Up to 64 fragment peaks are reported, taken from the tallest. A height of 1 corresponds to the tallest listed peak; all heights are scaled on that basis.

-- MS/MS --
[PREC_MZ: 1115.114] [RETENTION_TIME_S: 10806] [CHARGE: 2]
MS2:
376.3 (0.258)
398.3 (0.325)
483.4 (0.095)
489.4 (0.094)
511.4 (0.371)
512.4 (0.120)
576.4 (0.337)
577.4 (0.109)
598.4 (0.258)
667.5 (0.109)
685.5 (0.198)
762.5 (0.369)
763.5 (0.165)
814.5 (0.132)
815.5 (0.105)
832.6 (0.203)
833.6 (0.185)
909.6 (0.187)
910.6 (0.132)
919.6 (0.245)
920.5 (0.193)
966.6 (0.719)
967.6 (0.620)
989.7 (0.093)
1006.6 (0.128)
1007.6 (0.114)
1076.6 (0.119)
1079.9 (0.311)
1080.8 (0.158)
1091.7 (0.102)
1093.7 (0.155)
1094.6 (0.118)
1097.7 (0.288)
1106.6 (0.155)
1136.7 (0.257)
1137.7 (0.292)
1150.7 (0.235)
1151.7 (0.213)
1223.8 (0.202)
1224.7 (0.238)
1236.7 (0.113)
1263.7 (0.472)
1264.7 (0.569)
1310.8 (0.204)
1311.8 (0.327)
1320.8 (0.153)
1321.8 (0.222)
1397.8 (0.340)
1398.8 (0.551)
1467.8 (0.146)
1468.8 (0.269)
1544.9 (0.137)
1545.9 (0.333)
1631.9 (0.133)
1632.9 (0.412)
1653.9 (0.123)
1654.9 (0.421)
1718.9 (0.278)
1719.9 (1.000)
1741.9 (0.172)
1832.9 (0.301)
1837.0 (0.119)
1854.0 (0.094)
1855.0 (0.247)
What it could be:
1. [TMT6plex]-PAISSFSSSGIGFGESLK[TMT6plex]	confident, 99%
From protein: Nuclear pore complex protein Nup153 (NUP153, P49790)
Position in protein: 640-657
Neutral mass: 2228.213 Da
Order not fixed by the main ion series: P1-A2, G14-E15
Peak assignments:
376.3 → y1
398.3 → b2
483.4 → a3
489.4 → y2
511.4 → b3
512.4 → b3 isotope
576.4 → y3
577.4 → y3 isotope
598.4 → b4
667.5 → b5-18
685.5 → b5
762.5 → y5
763.5 → y5 isotope
814.5 → b6-18
832.6 → b6
909.6 → y6
910.6 → y6 isotope
919.6 → b7
966.6 → y7
1006.6 → b8
1093.7 → b9
1094.6 → b9 isotope
1136.7 → y9
1150.7 → b10
1151.7 → b10 isotope
1223.8 → y10
1263.7 → b11
1310.8 → y11
1320.8 → b12
1397.8 → y12
1467.8 → b13
1544.9 → y13
1631.9 → y14
1653.9 → b15
1718.9 → y15
1854.0 → b17

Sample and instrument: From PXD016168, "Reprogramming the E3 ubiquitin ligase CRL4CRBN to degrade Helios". Sample species: Homo sapiens. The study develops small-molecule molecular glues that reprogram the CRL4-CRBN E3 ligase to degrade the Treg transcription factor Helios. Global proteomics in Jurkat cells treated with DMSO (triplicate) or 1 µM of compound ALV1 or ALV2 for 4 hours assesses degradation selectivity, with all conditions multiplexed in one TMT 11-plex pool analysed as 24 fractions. Sample details: run type: fraction series; strain: Jurkat; material: cells; health: T-cell acute lymphoblastic leukemia cell line; time: 4 hours; tmt channels: vehicle (DMSO) x3, ALV1 1 µM, ALV2 1 µM; fraction: 24. Peptides were generated by digestion with trypsin. For these measurements the instrument was Orbitrap Fusion Lumos and fragmentation was done by CID. Fragments were measured at unit resolution, so match them within 0.5 m/z.